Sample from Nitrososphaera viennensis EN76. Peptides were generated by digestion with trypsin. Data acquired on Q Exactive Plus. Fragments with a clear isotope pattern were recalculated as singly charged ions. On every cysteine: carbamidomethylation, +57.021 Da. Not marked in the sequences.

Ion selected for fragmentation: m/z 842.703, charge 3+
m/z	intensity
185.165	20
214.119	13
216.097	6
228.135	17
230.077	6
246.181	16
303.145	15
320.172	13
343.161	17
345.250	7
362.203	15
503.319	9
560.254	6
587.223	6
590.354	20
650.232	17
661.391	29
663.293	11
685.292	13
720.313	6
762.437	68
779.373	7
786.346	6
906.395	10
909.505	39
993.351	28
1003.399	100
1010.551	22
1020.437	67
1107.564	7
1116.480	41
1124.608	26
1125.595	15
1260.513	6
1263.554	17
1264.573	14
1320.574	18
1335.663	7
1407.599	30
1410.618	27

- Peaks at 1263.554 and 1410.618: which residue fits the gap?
  The difference is 147.064, which corresponds to phenylalanine (F), residue mass 147.068.

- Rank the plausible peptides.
  YRPMDGWNVSGFICGTCYSQK
Posterior probability: 0.99

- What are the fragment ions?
  214.12 int NV; 216.10 int SQ; 303.15 b2-17; 320.17 b2; 362.20 y3; 560.25 b9^2; 587.22 int PMDGW; 663.29 b5; 685.29 y5; 720.31 b6; 786.35 y6; 906.40 b7; 1003.40 y8; 1020.44 b8; 1116.48 y9; 1263.55 b11; 1320.57 y11; 1407.60 y12; 1410.62 b12